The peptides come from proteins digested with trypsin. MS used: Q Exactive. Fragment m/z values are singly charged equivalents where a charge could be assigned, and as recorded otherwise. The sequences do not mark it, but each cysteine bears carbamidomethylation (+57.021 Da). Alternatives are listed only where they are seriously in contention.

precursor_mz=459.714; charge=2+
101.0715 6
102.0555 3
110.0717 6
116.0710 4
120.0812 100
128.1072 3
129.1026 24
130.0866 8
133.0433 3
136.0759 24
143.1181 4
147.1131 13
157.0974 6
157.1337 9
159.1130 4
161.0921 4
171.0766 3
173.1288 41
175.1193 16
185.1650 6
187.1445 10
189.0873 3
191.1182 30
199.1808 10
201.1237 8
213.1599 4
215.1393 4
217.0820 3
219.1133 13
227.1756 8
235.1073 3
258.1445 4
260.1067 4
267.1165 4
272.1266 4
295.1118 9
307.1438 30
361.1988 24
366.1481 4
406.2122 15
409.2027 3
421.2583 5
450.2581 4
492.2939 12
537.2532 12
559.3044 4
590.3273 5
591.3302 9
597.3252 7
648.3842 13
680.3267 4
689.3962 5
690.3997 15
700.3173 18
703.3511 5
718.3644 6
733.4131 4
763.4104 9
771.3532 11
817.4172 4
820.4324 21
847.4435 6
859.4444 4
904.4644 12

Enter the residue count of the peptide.
Peptide length = 7 residues.

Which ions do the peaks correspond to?
147.1131: y1, 307.1438: y2, 406.2122: y3, 537.2532: y4, 700.3173: y5, 771.3532: y6, 219.1133: b2, 129.1026: y1-H2O, 130.0866: y1-NH3, 191.1182: a2, 235.1073: AY internal, 260.1067: VC internal, 267.1165: YM-CO internal, 295.1118: YM internal, 366.1481: AYM internal, 120.0812: immonium F, 133.0433: immonium C(cam), 136.0759: immonium Y

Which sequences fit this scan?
{"FAYMVCK": "confident"}